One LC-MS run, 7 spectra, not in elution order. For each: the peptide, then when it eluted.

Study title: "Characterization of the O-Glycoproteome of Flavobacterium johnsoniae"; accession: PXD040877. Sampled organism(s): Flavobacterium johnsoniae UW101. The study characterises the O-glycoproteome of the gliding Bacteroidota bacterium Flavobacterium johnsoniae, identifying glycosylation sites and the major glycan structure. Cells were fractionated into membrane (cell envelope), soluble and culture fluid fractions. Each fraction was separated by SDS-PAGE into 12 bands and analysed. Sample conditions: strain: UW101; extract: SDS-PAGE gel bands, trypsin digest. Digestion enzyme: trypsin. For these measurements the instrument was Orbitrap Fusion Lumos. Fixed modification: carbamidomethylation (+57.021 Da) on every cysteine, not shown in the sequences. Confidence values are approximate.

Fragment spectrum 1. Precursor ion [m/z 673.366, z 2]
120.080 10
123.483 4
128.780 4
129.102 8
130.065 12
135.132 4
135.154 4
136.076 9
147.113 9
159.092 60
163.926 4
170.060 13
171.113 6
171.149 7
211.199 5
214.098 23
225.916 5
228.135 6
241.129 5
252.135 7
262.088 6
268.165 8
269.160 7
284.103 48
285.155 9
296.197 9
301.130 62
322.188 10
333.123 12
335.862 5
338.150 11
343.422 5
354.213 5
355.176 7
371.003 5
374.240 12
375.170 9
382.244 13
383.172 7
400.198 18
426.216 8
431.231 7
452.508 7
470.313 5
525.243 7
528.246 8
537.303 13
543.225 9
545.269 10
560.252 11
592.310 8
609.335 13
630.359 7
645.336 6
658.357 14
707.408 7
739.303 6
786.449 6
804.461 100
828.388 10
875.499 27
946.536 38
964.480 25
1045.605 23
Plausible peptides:
- WNVAAPGLYNIK [very high, 99%]
Interpreted peaks:
- y1-H2O, 129.102
- imm(Y), 136.076
- y1, 147.113
- imm(W), 159.092
- int(VA), 171.113
- int(NI), 228.135
- int(PGL), 268.165
- b2-NH3, 284.103
- int(NVA), 285.155
- b2, 301.130
- y3, 374.240
- b3-NH3, 383.172
- b3, 400.198
- int(PGLY), 431.231
- b5-NH3, 525.243
- y4, 537.303
- int(PGLYN), 545.269
- int(PGLYNI), 658.357
- y6, 707.408
- y7, 804.461
- y8, 875.499
- y9, 946.536
- y10, 1045.605
tR = 37.6 min

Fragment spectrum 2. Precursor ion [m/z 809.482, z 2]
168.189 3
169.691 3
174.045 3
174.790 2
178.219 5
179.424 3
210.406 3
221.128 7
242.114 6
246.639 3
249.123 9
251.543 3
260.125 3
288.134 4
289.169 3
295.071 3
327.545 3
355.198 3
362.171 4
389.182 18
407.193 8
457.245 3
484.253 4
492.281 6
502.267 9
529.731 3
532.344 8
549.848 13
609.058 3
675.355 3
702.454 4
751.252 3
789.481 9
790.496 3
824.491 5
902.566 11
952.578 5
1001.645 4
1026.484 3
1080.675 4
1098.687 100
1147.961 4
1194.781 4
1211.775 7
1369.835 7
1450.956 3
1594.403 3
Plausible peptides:
- FTGTLPVLSGISGLKK [very high, 99%]
Interpreted peaks:
- a2, 221.128
- int(TGT-H2O), 242.114
- b2, 249.123
- int(TGT), 260.125
- b3-H2O, 288.134
- b4-H2O, 389.182
- b4, 407.193
- b5-H2O, 502.267
- y5, 532.344
- y11(2+), 549.848
- y7, 702.454
- y8, 789.481
- y9, 902.566
- y11-H2O, 1080.675
- y11, 1098.687
- y12, 1211.775
- y14, 1369.835
tR = 37.7 min

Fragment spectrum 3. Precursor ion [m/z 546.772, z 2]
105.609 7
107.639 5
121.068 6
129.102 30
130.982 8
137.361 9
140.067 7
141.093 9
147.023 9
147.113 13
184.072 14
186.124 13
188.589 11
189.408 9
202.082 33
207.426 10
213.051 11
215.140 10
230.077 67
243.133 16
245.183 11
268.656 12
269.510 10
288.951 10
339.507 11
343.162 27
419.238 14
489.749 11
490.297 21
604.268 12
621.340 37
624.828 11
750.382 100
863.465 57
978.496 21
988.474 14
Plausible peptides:
- NDLEMASGKK [very high, 99%]
Interpreted peaks:
- y1-H2O, 129.102
- y1, 147.113
- int(GK), 186.124
- a2, 202.082
- b2-NH3, 213.051
- int(LE-CO), 215.140
- b2, 230.077
- int(LE), 243.133
- b3, 343.162
- y9(2+), 489.749
- y5, 490.297
- y6, 621.340
- y7, 750.382
- y8, 863.465
- y9, 978.496
tR = 19.3 min

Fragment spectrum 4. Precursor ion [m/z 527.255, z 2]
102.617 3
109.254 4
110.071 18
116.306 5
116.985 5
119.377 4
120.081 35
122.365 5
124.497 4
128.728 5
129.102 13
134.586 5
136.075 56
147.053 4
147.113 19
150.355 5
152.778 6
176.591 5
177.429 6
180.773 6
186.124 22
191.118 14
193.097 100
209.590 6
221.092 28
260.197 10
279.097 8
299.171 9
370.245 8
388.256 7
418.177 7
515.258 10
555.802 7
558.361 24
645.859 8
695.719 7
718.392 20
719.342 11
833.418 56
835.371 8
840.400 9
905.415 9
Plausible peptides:
- GYDCGIQIK [very high, 99%]
Interpreted peaks:
- y1-H2O, 129.102
- imm(Y), 136.075
- y1, 147.113
- a2, 193.097
- b2, 221.092
- y2, 260.197
- int(YD), 279.097
- int(GIQ), 299.171
- y3-H2O, 370.245
- y3, 388.256
- y5, 558.361
- y6, 718.392
- y7, 833.418
tR = 26.6 min

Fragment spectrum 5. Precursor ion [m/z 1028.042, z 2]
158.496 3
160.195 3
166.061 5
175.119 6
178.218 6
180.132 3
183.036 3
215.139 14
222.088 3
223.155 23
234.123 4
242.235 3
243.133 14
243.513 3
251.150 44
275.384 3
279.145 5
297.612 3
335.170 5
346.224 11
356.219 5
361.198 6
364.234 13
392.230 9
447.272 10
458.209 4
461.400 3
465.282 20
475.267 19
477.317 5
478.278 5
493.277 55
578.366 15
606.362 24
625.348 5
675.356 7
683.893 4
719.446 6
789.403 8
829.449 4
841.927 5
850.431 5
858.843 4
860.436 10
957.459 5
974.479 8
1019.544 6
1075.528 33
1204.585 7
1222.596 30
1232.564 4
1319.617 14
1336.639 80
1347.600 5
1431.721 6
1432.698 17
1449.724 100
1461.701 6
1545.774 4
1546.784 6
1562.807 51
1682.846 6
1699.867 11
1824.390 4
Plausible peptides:
- EIIHLLNFTNANSLNWR [very high, 99%]
Interpreted peaks:
- y1, 175.119
- a2, 215.139
- int(IH-CO), 223.155
- b2, 243.133
- int(IH), 251.150
- b3, 356.219
- y2, 361.198
- int(IIH), 364.234
- a4, 465.282
- b4-H2O, 475.267
- int(IIHL), 477.317
- int(HLLN), 478.278
- b4, 493.277
- a5, 578.366
- b5, 606.362
- y5, 675.356
- b6, 719.446
- y6, 789.403
- y14-NH3(2+), 841.927
- y14(2+), 850.431
- y7, 860.436
- y8-NH3, 957.459
- y8, 974.479
- y9, 1075.528
- y10-H2O, 1204.585
- y10, 1222.596
- y11-NH3, 1319.617
- y11, 1336.639
- y12-H2O, 1431.721
- y12-NH3, 1432.698
- y12, 1449.724
- y13-NH3, 1545.774
- y13-NH3+i, 1546.784
- y13, 1562.807
- y14-NH3, 1682.846
- y14, 1699.867
tR = 42.3 min

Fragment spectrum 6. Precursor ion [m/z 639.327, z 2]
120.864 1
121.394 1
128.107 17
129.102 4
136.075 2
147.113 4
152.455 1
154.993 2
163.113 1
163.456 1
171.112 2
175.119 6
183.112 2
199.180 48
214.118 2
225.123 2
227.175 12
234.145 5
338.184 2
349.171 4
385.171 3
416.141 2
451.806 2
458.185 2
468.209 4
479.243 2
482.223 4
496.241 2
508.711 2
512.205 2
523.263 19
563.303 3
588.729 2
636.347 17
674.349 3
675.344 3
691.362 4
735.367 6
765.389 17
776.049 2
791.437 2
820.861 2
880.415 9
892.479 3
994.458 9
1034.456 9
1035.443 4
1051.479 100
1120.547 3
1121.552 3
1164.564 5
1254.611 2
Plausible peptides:
- LIGNDELGQYR [very high, 99%]
Interpreted peaks:
- imm(Y), 136.075
- int(IG), 171.112
- y1, 175.119
- a2, 199.180
- b2, 227.175
- y2, 338.184
- int(GNDE), 416.141
- b5-NH3, 496.241
- y4, 523.263
- y5, 636.347
- y6, 765.389
- y7, 880.415
- y8, 994.458
- y9-NH3, 1034.456
- y9, 1051.479
- y10, 1164.564
tR = 29.7 min

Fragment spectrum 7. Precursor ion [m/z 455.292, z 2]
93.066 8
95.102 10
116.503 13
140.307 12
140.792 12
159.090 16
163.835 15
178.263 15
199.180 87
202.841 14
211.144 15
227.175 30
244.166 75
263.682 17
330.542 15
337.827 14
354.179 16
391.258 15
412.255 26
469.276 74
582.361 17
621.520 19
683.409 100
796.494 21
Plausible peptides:
- LLTIGPAPK [very high, 99%]
Interpreted peaks:
- a2, 199.180
- b2, 227.175
- y2, 244.166
- y4, 412.255
- y5, 469.276
- y6, 582.361
- y7, 683.409
- y8, 796.494
tR = 29.2 min